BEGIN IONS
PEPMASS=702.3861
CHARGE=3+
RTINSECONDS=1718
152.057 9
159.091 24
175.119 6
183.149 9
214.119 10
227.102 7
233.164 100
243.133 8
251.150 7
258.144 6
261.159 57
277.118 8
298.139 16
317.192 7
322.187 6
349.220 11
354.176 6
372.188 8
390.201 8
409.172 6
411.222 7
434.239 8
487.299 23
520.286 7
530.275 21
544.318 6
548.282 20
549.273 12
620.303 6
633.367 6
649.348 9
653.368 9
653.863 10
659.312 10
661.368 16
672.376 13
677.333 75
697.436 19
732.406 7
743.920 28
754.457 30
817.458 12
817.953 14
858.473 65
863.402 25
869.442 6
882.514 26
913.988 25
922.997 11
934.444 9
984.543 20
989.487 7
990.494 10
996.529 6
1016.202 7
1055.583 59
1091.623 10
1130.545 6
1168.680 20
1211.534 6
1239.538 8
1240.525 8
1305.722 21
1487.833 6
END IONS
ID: LFEPEAIHIATEGPIGLAAR
Probability: 99%
Chemical formula: C96H153N25O28
Precursor error: +2.3 ppm
Share of listed intensity explained: 55%
Cleavages seen: 11 of 19
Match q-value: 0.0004
Protein: GT1-family glycosyltransferase (CCNA_03455, A0A0H3CEZ7)
Residues: 70-89
Taxon: Caulobacter vibrioides
Neutral mass: 2104.136 Da
Interpreted peaks:
ion	m/z
y1	175.119
int(EP)	227.102
a2	233.164
int(IH)	251.150
b2	261.159
int(FE)	277.118
int(PEA)	298.139
y3	317.192
int(AIH)	322.187
y7²⁺	349.220
b3-H2O	372.188
b3	390.201
int(PEAI)	411.222
y5	487.299
int(PEAIH)	548.282
y13²⁺	653.368
y13²⁺ M+1	653.863
int(PEAIHI)	661.368
y7	697.436
y8	754.457
y17²⁺	858.473
y18-H2O²⁺	913.988
y18²⁺	922.997
y10	984.543
y19²⁺	996.529
y11	1055.583
y13	1305.722

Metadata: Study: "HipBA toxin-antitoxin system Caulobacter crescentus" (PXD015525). Organism of origin: Caulobacter vibrioides NA1000. Proteolysis was carried out with trypsin. For these measurements the instrument was Q Exactive and fragmentation was done by HCD.